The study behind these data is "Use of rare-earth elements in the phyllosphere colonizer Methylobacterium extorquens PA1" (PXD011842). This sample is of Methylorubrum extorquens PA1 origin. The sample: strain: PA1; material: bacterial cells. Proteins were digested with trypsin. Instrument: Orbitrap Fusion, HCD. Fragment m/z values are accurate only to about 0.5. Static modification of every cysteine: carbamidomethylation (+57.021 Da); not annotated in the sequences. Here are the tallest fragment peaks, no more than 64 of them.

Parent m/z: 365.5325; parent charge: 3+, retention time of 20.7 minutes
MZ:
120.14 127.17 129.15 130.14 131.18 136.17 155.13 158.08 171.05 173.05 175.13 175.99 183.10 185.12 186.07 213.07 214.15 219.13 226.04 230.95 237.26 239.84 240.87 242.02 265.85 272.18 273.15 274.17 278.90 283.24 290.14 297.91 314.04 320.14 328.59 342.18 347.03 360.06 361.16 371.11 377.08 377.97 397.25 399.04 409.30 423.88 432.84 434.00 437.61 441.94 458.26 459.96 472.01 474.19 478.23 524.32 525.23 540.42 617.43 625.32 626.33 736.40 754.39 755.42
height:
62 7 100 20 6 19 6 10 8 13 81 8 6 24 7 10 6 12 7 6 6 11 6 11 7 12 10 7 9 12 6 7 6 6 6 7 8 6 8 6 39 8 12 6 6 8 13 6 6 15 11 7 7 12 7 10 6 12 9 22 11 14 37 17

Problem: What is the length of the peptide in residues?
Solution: 9 amino acid residues.

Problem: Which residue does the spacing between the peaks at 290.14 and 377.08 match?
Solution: Spacing 86.94 -> serine (S), residue mass 87.03.

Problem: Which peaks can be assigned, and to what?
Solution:
| m/z | ion |
|---|---|
| 175.13 | y1 |
| 290.14 | y2 |
| 377.08 | y3 |
| 524.32 | y4 |
| 625.32 | y5 |
| 754.39 | y6 |
| 441.94 | y7^2 |
| 213.07 | b2 |
| 158.08 | y1-17 |
| 272.18 | y2-18 |
| 432.84 | y7-18^2 |
| 185.12 | a2 |
| 120.14 | imm. F |
| 626.33 | y5 13C |
| 755.42 | y6 13C |

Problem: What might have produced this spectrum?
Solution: VLKETFSDR (firm, 99%)

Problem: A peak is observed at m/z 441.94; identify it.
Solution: m/z: 441.94 | Ion: y7^2 | Description: the last 7 residues (KETFSDR), charge 2+

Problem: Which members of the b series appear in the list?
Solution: b2.